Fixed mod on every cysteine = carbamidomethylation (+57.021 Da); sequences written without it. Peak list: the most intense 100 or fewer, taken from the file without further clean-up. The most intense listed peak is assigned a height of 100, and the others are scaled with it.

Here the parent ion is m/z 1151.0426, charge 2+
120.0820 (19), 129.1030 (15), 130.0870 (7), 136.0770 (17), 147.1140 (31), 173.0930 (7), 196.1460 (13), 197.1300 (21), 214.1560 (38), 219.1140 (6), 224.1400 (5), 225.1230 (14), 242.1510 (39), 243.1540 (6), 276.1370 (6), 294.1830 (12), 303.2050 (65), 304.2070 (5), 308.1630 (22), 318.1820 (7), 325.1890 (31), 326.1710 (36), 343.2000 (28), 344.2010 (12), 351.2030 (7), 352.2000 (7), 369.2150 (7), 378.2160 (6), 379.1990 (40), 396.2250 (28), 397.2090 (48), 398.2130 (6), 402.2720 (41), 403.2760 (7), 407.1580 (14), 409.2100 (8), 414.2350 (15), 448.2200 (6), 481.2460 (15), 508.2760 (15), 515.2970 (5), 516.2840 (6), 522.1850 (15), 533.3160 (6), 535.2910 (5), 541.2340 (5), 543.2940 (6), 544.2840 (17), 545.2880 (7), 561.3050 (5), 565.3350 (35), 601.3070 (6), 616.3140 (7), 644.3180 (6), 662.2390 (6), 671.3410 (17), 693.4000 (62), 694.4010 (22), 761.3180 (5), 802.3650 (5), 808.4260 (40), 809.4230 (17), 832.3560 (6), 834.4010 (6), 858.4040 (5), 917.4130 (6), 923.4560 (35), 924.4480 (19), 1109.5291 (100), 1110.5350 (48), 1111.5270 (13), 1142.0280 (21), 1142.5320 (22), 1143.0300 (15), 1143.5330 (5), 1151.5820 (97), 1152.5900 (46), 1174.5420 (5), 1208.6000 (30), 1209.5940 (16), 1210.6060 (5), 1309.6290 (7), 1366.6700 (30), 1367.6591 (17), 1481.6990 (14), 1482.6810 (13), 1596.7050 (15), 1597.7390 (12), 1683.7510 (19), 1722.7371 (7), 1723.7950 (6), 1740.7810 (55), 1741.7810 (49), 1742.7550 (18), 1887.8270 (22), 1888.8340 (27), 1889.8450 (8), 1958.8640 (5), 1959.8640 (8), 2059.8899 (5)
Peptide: QLTAFGSDDGTVWDDGAYVGVK (firm, 99%)
Formula: C102H149N25O36; Precursor mass error: +4.8 ppm; Intensity explained: 72%; Cleavages seen: 18 of 21; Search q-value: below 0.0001; Protein's organism: Arabidopsis thaliana; Neutral mass: 2300.071 Da
Peak annotations: imm(F) (120.0820); y1-H2O (129.1030); y1-NH3 (130.0870); imm(Y) (136.0770); y1 (147.1140); TA internal (173.0930); a2 (214.1560); AF internal (219.1140); b2-H2O (224.1400); b2-NH3 (225.1230); b2 (242.1510); b2 isotope (243.1540); AFG internal (276.1370); y3 (303.2050); y3 isotope (304.2070); b3-H2O (325.1890); b3-NH3 (326.1710); b3 (343.2000); b3 isotope (344.2010); b4-H2O (396.2250); b4-NH3 (397.2090); b4-NH3 isotope (398.2130); y4 (402.2720); y4 isotope (403.2760); FGSD internal (407.1580); b4 (414.2350); b5-H2O (543.2940); b5-NH3 (544.2840); b5-NH3 isotope (545.2880); b5 (561.3050); y5 (565.3350); b6-NH3 (601.3070); y7 (693.4000); y7 isotope (694.4010); b8-H2O (802.3650); y8 (808.4260); y8 isotope (809.4230); b9-H2O (917.4130); y9 (923.4560); y10 (1109.5291); y10 isotope (1110.5350); parent-H2O 2+ (1142.0280); parent-H2O 2+ isotope (1142.5320); parent-H2O 2+ 2nd isotope (1143.0300); parent-H2O 2+ 3rd isotope (1143.5330); b12-H2O (1174.5420); y11 (1208.6000); y11 isotope (1209.5940); y11 2nd isotope (1210.6060); y12 (1309.6290); y13 (1366.6700); y14 (1481.6990); y15 (1596.7050); y16 (1683.7510); y17-H2O (1722.7371); y17 (1740.7810); y17 isotope (1741.7810); y18 (1887.8270); y18 isotope (1888.8340); y18 2nd isotope (1889.8450); y19 (1958.8640); y19 isotope (1959.8640)

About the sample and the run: Source organism: Arabidopsis thaliana. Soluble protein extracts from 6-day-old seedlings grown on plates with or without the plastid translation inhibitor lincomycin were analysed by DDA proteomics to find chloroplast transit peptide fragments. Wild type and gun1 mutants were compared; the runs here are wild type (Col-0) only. Conditions of this sample: strain: Col-0; genotype: wild type; material: seedlings (cotyledons); treatment: none (no lincomycin); time: 6 days after sowing; extract: soluble protein fraction. Proteins were proteolysed with trypsin. The measurements were made on Q Exactive.